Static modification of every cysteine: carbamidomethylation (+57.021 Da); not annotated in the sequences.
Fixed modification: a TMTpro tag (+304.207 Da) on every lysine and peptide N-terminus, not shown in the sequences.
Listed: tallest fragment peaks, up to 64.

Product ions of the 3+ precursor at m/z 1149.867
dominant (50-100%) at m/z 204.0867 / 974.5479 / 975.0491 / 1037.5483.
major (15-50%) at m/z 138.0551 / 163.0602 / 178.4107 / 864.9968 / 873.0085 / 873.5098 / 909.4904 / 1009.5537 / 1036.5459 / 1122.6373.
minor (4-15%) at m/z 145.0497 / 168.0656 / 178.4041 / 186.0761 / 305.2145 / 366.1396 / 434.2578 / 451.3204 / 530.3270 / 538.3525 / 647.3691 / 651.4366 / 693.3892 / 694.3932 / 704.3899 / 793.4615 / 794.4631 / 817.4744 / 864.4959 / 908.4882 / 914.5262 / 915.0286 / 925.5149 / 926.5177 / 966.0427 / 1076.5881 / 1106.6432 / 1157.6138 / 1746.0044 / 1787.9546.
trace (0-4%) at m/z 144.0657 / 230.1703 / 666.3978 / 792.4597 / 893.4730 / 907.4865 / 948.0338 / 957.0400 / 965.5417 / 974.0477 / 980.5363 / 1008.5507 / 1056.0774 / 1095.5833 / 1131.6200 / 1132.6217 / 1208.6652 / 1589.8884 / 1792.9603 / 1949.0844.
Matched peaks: 138.0551 = HexNAc fragment | 144.0657 = HexNAc fragment | 168.0656 = HexNAc-2H2O | 186.0761 = HexNAc-H2O | 204.0867 = HexNAc | 305.2145 = intact tag | 366.1396 = HexHexNAc | 434.2578 = b1 | 451.3204 = y1 | 538.3525 = y2 | 647.3691 = b3 | 651.4366 = y3 | 704.3899 = b4 | 817.4744 = b5 | 873.0085 = Y0^2 | 873.5098 = Y0^2 iso1 | 974.5479 = Y1^2 | 975.0491 = Y1^2 iso1 | 980.5363 = b6
Matches:
1. ENVGIYN[+1702.5813]LSK [0.90]
PTMs: an N-glycan of composition HexNAc2Hex8 on N7
Chemical formula: C130[13C]14H237N17[15N]4O73
Theoretical neutral mass: 3446.5830 Da
Intensity explained: 47%
Order not fixed by the main ion series: N2-V3

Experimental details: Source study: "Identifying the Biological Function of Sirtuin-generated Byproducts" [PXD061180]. The sample is from Homo sapiens. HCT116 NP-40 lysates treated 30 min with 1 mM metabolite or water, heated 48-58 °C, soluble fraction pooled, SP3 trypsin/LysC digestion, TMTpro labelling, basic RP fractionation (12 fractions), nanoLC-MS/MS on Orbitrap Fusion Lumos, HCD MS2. Conditions of this sample: strain: HCT116; material: cell lysate; extract: soluble fraction after 48-58 °C heat gradient; multiplexed treatments: water control, O-acetyl-ADP-ribose, ADP-ribose, nicotinamide, NAD, AMP (1 mM each). Enzyme: trypsin. The mass spectrometer used was Orbitrap Fusion Lumos, with HCD as the fragmentation method.